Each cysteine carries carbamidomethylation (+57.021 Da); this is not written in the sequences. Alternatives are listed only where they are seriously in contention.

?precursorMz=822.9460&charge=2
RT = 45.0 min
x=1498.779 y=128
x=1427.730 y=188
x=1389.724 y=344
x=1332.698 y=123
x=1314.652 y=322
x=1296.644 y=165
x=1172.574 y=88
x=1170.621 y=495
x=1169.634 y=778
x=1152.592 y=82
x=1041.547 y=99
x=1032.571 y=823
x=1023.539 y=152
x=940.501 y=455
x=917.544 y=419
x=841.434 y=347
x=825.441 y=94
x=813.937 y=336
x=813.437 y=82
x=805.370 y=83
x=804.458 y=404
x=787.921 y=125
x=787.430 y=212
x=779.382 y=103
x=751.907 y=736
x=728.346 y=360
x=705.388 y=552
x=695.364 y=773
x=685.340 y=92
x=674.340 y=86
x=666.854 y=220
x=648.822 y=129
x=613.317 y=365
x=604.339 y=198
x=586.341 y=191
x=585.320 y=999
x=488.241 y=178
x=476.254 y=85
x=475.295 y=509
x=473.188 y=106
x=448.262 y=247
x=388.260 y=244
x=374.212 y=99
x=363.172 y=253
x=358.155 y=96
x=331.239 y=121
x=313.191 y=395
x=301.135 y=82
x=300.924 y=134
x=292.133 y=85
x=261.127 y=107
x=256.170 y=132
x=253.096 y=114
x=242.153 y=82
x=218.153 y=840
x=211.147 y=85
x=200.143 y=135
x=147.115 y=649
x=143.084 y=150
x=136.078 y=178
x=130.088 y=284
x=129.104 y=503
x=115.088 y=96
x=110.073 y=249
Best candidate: AAIGYHDLVTESGLAK - 0.99
PTMs: none
Chemical formula: C73H117N19O24
Calculated monoisotopic mass: 1643.8519 Da
Explained intensity: 87%
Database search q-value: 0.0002
Stretches of unproven order: none
Peak identities: 585.32 = y11^2, 218.15 = y2, 1032.57 = y10, 1169.63 = y11, 695.36 = y13^2, 751.91 = y14^2, 147.12 = y1, 705.39 = y7, 475.30 = y5, 129.10 = y1-H2O, 940.50 = b9, 917.54 = y9, 804.46 = y8, 313.19 = b4, 613.32 = b6, 728.35 = b7, 841.43 = b8, 1389.72 = y13, 813.94 = prec-H2O^2, 1314.65 = b13, 130.09 = y1-NH3, 110.07 = immonium H, 448.26 = a5, 388.26 = y4, 666.85 = y12^2, 787.43 = y15^2, 604.34 = y6, 1427.73 = b14, 136.08 = immonium Y, 1296.64 = b13-H2O, 1023.54 = b10-H2O, 143.08 = b2, 200.14 = y2-H2O, 256.17 = b3, 648.82 = b13-H2O^2, 1498.78 = b15, 1332.70 = y12, 331.24 = y3, 253.10 = HD internal, 473.19 = GYHD internal, 1041.55 = b10, 115.09 = a2, 358.16 = GYH internal, 476.25 = b5, 1152.59 = b11-H2O, 301.14 = YH internal, 242.15 = AIG internal, 813.44 = a8

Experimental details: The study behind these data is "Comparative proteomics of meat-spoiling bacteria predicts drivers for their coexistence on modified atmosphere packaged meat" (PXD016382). Sample details: material: bacterial cells; medium: meat simulation medium; time: exponential growth phase. Proteins were cut into peptides with trypsin. Acquisition details: instrument Q Exactive HF-X, fragmentation HCD.